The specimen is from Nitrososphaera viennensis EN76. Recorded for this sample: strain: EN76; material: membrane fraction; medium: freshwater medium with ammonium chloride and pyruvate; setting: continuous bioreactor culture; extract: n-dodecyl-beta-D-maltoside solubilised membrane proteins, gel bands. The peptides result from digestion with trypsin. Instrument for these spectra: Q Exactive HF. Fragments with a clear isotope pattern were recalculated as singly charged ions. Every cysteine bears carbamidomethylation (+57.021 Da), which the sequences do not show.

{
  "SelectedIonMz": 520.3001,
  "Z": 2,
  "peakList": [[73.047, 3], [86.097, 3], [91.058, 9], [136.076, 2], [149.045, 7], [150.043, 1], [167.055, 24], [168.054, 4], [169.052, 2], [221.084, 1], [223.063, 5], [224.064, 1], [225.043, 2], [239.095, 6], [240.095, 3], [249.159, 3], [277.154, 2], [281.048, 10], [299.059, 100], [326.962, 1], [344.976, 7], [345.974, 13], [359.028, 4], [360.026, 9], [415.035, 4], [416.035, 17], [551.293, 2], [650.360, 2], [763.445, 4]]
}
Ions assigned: 86.097 [immonium L/I]; 136.076 [immonium Y]; 249.159 [a2]; 277.154 [b2]; 551.293 [y4]; 650.360 [y5]; 763.445 [y6]
Suggested sequence: LYLVTFQR
Reliability: 90%
Other candidates: -
Precursor error: -0.5 ppm; Intensity explained: 7%; Backbone bonds with an ion: 3 of 7; Precursor neutral mass: 1038.586 Da